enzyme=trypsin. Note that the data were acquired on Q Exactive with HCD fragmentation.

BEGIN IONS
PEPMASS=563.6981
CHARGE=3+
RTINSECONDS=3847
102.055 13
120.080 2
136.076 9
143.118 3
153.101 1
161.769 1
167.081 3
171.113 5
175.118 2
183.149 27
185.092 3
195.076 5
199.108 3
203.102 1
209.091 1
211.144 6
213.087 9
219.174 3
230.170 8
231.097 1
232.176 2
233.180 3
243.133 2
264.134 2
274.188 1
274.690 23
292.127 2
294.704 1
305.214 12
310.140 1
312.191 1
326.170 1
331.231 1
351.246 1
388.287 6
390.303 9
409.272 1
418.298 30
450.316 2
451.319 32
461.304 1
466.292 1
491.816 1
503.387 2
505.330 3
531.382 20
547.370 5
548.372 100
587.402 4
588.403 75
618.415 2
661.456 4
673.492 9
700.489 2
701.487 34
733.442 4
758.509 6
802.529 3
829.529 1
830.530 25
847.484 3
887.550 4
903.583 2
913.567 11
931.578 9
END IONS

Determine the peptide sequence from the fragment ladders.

The precursor appears at m/z 563.6981 with charge 3+; its neutral mass is 1688.072 Da.

y ions: C-terminus first, starting mass water plus a proton (19.018):
y1 451.319: +432.301 = K(+304.21)
y2 548.372: +97.053 = P
y3 661.456: +113.084 = L/I
y4 758.509: +97.053 = P
Gap between the last y ion and the whole peptide (MH+): 930.57 = an open gap

In the b series, reading runs from the N-terminus and begins at a proton (1.007):
b1 418.298: +417.291 = L/I with the terminal +304.21
b2 531.382: +113.084 = L/I
b3 588.403: +57.021 = G
b4 701.487: +113.084 = L/I
b5 830.530: +129.043 = E
b6 931.578: +101.048 = T

[+304.2071]-LLGIETPLPK[+304.2071] is the matched peptide, and its calculated mass is 1688.073 Da. The steps do not tell L from I, so the letters chosen there are not shown by the ladders.

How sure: 99%
Fragment matches:
548.372,y2+
588.403,b3+
701.487,b4+
451.319,y1+
418.298,b1+
183.149,internal-PL-CO
830.530,b5+
274.690,y2++
531.382,b2+
102.055,imm(E)
305.214,tag ion
913.567,b6-H2O+
390.303,a1+
213.087,internal-ET-H2O
673.492,a4+
931.578,b6+
211.144,internal-PL
758.509,y4+
171.113,internal-LG
661.456,y3+
199.108,internal-TP
802.529,a5+
143.118,internal-LG-CO
903.583,a6+
243.133,internal-IE
503.387,a2+
312.191,internal-TPL
231.097,internal-ET
331.231,y3++
203.102,internal-ET-CO